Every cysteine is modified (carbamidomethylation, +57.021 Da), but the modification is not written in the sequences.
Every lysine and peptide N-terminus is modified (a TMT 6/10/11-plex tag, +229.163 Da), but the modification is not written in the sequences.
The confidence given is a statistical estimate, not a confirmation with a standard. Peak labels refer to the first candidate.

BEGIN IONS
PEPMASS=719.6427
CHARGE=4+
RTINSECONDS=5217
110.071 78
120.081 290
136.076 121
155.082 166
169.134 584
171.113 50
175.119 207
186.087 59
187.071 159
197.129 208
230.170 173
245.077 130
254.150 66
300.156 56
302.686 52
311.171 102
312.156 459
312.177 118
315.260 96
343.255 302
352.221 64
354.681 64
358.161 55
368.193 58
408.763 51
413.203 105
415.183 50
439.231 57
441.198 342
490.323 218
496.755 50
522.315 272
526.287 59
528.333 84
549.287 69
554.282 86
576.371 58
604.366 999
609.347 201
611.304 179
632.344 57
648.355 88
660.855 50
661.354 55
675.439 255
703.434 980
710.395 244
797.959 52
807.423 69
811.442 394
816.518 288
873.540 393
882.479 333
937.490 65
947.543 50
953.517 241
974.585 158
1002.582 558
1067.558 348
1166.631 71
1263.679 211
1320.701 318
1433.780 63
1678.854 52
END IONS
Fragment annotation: 110.071 [imm H], 120.081 [imm F], 155.082 [GP internal], 169.134 [PV-CO internal], 171.113 [LG internal], 175.119 [y(1)], 186.087 [NA internal], 187.071 [GE internal], 197.129 [PV internal], 230.170 [cleaved tag], 245.077 [DE internal], 254.150 [GPV internal], 300.156 [LGE internal], 311.171 [PVN internal], 312.156 [PVD internal], 312.177 [y(2)], 315.260 [a(1)], 343.255 [b(1)], 358.161 [DEL internal], 368.193 [GPVN internal], 415.183 [DELG internal], 441.198 [EPVD internal], 490.323 [b(2)], 522.315 [y(4)], 554.282 [PVDEL internal], 576.371 [a(3)], 604.366 [b(3)], 609.347 [y(5)], 611.304 [PVDELG internal], 632.344 [y(12) 2+], 660.855 [y(13) 2+], 661.354 [y(13) 2+ isotope], 675.439 [a(4)], 703.434 [b(4)], 710.395 [y(6)], 811.442 [y(7)], 816.518 [b(5)], 873.540 [b(6)], 882.479 [y(8)], 937.490 [y(18) 2+], 953.517 [y(9)], 974.585 [a(7)], 1002.582 [b(7)], 1067.558 [y(10)], 1166.631 [y(11)], 1263.679 [y(12)], 1320.701 [y(13)], 1433.780 [y(14)]
Candidate peptides:
  IFNVLGEPVDELGPVNAATTSPIHR	almost certain
Modified residues: only the fixed ones
Elemental formula: C126[13C]4H208N33[15N]O39
Monoisotopic mass: 2874.5442 Da
Explained intensity: 91%
Bonds covered: 20 of 24
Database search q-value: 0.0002
Protein: ATP synthase subunit beta (atpD, Q31KS4)
Position in protein: 100-124
Taxon: Synechococcus elongatus
Precursor neutral mass: 2874.542 Da
Residues whose order the peaks leave open: P8-E11, P22-I23

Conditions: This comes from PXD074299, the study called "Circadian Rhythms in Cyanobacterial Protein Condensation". This one is from Synechococcus elongatus PCC 7942 = FACHB-805. Experimental condition: strain: PCC 7942; time: dawn; extract: soluble supernatant fraction. The enzyme used for digestion was trypsin. Mass spectrometer Orbitrap Fusion Lumos, fragmentation HCD.